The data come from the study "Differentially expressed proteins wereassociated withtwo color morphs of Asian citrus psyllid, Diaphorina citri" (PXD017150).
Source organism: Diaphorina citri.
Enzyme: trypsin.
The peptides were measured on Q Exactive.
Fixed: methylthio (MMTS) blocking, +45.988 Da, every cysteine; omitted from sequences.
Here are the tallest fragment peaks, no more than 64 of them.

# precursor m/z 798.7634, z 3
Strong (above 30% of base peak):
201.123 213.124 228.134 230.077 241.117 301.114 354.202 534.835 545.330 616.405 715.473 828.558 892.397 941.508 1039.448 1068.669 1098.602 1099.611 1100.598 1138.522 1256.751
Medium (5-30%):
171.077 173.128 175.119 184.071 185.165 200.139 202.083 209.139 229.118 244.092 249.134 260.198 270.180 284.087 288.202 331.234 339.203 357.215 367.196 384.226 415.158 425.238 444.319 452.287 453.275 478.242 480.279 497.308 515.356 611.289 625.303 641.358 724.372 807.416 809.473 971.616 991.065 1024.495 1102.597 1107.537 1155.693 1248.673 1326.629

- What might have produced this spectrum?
  NDANPATHAFVTSPE(me)LVTALAIK 0.90

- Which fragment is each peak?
  173.128	internal VT-CO
201.123	internal VT
202.083	a(2)
213.124	internal PE(me)-CO
230.077	b(2)
241.117	internal PE(me)
260.198	y(2)
284.087	b(3)-NH3
301.114	b(3)
331.234	y(3)
354.202	internal PE(me)L
357.215	internal TALA
415.158	b(4)
444.319	y(4)
453.275	internal PE(me)LV
478.242	internal PATHA
515.356	y(5)
534.835	y(10)^2
611.289	b(12)-H2O^2
616.405	y(6)
715.473	y(7)
828.558	y(8)
892.397	b(9)
971.616	y(9)
1068.669	y(10)
1138.522	b(11)
1155.693	y(11)
1256.751	y(12)

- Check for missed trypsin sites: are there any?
  None present.

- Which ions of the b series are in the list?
  b2, b3, b4, b9 and b11.

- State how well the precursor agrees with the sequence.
  Calculated m/z 798.7603 implies an error of +3.9 ppm.